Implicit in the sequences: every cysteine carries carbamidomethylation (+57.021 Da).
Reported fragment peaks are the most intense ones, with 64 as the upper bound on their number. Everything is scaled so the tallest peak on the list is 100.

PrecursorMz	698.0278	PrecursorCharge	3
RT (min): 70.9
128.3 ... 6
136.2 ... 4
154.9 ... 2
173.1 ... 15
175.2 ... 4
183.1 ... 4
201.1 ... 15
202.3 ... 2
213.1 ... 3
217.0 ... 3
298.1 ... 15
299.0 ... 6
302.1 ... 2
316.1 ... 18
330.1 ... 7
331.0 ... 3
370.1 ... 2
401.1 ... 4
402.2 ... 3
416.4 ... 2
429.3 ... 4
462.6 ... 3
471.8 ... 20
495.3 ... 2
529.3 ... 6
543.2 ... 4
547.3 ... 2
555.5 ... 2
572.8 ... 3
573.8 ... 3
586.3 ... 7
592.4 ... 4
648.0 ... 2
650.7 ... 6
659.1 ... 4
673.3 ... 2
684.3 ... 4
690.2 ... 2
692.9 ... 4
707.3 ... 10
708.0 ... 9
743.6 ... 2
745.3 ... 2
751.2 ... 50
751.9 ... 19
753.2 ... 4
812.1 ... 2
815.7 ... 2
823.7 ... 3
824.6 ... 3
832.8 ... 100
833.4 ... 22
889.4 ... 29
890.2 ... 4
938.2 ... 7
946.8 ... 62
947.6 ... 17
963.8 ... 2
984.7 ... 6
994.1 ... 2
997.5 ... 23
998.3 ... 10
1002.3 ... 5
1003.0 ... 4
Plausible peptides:
#1 VTDLYSNEIDQLREQIR (0.99)
Calculated mass: 2091.0596 Da
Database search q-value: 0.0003
Taxon: Methylorubrum extorquens
Neutral mass: 2091.062 Da
Residues whose order the peaks leave open: N7-I9, Q11-E14, Q15-I16
Labelled peaks:
- y13 2+, 832.8
- y15 2+, 946.8
- y12 2+, 751.2
- y14 2+, 889.4
- y16 2+, 997.5
- y7 2+, 471.8
- b3, 316.1
- a2, 173.1
- b2, 201.1
- b3-H2O, 298.1
- y11 2+, 707.3
- y8 2+, 529.3
- y5-NH3, 684.3
- b4, 429.3
- imm Y, 136.2
- y1, 175.2
- b2-H2O, 183.1
- b5, 592.4
- y3, 416.4

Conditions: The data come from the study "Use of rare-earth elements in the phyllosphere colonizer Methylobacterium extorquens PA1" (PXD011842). Sample species: Methylorubrum extorquens PA1. The proteins had been digested by trypsin. Mass spectrometer: Orbitrap Fusion. Fragmentation method: HCD. Expect fragment mass errors of up to 0.5 m/z.